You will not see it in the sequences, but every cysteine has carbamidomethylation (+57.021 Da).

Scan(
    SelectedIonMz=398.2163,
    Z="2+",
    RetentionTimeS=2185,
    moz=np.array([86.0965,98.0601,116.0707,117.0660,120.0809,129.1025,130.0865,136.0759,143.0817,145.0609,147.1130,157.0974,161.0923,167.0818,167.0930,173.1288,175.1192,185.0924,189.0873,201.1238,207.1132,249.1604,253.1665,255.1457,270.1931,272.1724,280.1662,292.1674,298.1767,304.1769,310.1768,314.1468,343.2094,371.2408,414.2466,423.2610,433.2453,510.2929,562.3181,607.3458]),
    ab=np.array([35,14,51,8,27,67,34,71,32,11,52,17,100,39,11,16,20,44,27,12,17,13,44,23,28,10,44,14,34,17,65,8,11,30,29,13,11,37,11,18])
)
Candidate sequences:
* TSPSLYK (prob. 99%)
Mods: none | Elemental formula: C36H58N8O12 | Calculated monoisotopic mass: 794.4174 Da | Mass error: +0.8 ppm | Share of listed intensity explained: 65% | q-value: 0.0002 | Protein: Ion-translocating oxidoreductase complex subunit A (rnfA, D5RF76) | Location: 97-103 | Organism: Fusobacterium nucleatum
Ion assignments:
ion	m/z
y1	147.1130
y2	310.1768
y3	423.2610
y4	510.2929
y5	607.3458
y5(2+)	304.1769
b2	189.0873
y1-H2O	129.1025
y1-NH3	130.0865
y2-H2O	292.1674
a2	161.0923
int. SP-CO	157.0974
int. SP-H2O	167.0818
int. SL-CO	173.1288
int. SP	185.0924
int. SL	201.1238
int. PSL-H2O	280.1662
int. PSL	298.1767
imm(L/I)	86.0965
imm(Y)	136.0759

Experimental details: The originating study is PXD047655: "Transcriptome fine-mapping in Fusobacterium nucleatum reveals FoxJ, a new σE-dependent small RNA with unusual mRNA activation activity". Sample source (organism): Fusobacterium nucleatum subsp. nucleatum ATCC 23726. Experimental condition: strain: ATCC 23726; material: cells; genome: NZ_CP028109.1. The digestion used trypsin. The peptide ions were fragmented by HCD; the mass spectrometer was Orbitrap Fusion.